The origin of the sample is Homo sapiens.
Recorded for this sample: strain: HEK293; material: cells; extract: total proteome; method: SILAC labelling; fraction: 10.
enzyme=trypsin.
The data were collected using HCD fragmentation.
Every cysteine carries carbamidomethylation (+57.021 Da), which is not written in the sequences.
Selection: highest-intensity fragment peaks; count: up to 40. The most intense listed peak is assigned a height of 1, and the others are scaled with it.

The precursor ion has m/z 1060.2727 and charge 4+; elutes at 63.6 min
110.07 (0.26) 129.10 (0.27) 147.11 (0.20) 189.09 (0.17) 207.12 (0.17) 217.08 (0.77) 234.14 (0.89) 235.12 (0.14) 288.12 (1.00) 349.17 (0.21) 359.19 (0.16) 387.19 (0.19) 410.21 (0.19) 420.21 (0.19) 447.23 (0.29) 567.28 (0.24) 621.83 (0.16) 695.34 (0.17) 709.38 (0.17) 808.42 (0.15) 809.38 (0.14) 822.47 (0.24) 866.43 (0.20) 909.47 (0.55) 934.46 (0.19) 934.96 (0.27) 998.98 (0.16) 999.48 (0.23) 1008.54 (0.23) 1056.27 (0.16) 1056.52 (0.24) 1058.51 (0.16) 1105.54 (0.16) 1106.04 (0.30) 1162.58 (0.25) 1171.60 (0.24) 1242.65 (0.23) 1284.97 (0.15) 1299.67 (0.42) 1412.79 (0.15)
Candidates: {"TDAVDSVVRDIQNTQCLLNVEHLSAGCPHVTLQFADSK": 0.99}
Chemical formula: C179H289N53O62S2
Mass error: +2.0 ppm
Intensity explained: 77%
Source protein: Staphylococcal nuclease domain-containing protein 1 (SND1, Q7KZF4)
Position in protein: 811-848
Order taken from the database: T1-D2, D5-D10, Q12-L18, N19-V20, H22-L23, S24-C27, P28-H29
Fragment matches: 110.07 = immonium H, 129.10 = y1-18, 147.11 = y1, 189.09 = a2, 207.12 = internal PH-28, 217.08 = b2, 234.14 = y2, 235.12 = internal PH, 288.12 = b3, 349.17 = y3, 359.19 = a4, 387.19 = b4, 420.21 = y4, 567.28 = y5, 621.83 = y11^2+, 695.34 = y6, 808.42 = y7, 809.38 = y15^2+, 909.47 = y8, 934.46 = y17^2+, 934.96 = y17^2+ iso1, 998.98 = y18^2+, 999.48 = b27^3+, 1008.54 = y9, 1058.51 = b10, 1105.54 = y20^2+, 1106.04 = y20^2+ iso1, 1171.60 = b11, 1242.65 = y11